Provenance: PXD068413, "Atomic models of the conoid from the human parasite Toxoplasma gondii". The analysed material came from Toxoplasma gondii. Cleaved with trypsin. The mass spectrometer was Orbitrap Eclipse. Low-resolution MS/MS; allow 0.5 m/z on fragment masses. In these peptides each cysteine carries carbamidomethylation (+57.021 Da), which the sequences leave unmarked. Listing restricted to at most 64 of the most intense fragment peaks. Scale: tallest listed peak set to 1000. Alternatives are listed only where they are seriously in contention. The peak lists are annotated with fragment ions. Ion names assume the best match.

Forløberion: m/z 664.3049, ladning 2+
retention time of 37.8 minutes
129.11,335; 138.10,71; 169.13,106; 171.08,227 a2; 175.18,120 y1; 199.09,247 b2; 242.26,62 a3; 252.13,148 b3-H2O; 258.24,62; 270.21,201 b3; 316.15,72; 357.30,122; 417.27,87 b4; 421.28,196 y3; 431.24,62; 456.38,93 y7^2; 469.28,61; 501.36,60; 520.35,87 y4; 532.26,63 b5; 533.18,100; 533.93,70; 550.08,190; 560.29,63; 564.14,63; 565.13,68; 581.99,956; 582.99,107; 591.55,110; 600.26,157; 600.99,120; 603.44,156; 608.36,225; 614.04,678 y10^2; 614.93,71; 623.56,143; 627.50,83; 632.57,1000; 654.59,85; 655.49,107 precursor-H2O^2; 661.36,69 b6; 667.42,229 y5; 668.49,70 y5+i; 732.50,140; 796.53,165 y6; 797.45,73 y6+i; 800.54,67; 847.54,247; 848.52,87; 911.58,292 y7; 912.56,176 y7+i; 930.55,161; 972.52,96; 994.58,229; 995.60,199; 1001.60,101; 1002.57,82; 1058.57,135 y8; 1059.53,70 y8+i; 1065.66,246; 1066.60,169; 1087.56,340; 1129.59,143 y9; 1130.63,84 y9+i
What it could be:
  TPAM(+15.99)DEFVVM(+15.99)R 99%
Mass error: +0.3 ppm; Explained intensity: 36%